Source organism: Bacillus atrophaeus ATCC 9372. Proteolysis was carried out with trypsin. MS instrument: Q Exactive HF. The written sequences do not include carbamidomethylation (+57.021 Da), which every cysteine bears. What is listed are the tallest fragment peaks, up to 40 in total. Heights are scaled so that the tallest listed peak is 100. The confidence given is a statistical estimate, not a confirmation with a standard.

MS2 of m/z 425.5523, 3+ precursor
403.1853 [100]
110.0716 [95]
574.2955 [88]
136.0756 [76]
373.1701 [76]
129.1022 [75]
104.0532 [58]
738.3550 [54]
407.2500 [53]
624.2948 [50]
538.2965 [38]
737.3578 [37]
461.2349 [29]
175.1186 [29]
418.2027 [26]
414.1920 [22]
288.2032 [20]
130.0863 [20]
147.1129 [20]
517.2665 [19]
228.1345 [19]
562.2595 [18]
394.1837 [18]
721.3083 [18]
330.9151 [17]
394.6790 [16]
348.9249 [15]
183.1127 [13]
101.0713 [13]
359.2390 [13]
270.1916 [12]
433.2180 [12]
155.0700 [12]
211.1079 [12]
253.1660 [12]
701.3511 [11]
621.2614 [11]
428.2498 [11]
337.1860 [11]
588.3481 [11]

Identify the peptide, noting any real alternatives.
LRHMYGVNER
Probability: 0.99

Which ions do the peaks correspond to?
* 104.0532 = imm. M
* 110.0716 = imm. H
* 136.0756 = imm. Y
* 175.1186 = y1
* 253.1660 = b2-NH3
* 270.1916 = b2
* 407.2500 = b3
* 418.2027 = y3
* 517.2665 = y4
* 538.2965 = b4
* 574.2955 = y5
* 701.3511 = b5
* 737.3578 = y6

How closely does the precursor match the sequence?
The expected m/z is 425.5523, making the error +0.1 ppm.

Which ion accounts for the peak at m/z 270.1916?
The peak at m/z 270.1916 is assigned to b2, which represents the first 2 residues (LR), charge 1+.

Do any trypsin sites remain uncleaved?
Missed sites: 1, after R2.

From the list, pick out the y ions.
y1, y3, y4, y5 and y6.